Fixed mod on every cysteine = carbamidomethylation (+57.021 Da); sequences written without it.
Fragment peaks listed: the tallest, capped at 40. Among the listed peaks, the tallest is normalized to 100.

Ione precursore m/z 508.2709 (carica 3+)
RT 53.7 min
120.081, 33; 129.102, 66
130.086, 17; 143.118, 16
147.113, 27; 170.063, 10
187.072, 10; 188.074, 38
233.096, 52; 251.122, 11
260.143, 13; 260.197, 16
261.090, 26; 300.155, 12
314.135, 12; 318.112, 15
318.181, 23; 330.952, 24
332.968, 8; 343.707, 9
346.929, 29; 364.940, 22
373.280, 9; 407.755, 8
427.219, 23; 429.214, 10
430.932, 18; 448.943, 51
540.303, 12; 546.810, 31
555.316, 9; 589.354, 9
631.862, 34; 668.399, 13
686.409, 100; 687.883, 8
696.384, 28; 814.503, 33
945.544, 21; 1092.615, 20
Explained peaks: imm F = 120.08, y1-H2O = 129.10, y1-NH3 = 130.09, y1 = 147.11, int. EG = 187.07, a2 = 233.10, int. MK = 260.14, y2 = 260.20, b2 = 261.09, int. EGI = 300.16, int. PSE = 314.14, b3 = 318.11, int. GIF = 318.18, y6++ = 343.71, y3 = 373.28, y7++ = 407.76, int. PSEL = 427.22, int. PSELL = 540.30, y9++ = 546.81, y5 = 589.35, y11++ = 631.86, y6-H2O = 668.40, y6 = 686.41, y12++ = 696.38, y7 = 814.50, y8 = 945.54, y9 = 1092.62
Candidates:
#1 MEGIFMKPSELLK - 99%
Molecular formula: C69H115N15O19S2 | Mass error: -1.7 ppm | Matched intensity: 73% | Backbone bonds with an ion: 11 of 12 | Order not fixed by the main ion series: S9-E10

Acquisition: Material from Homo sapiens was analysed. The method of fragmentation was HCD.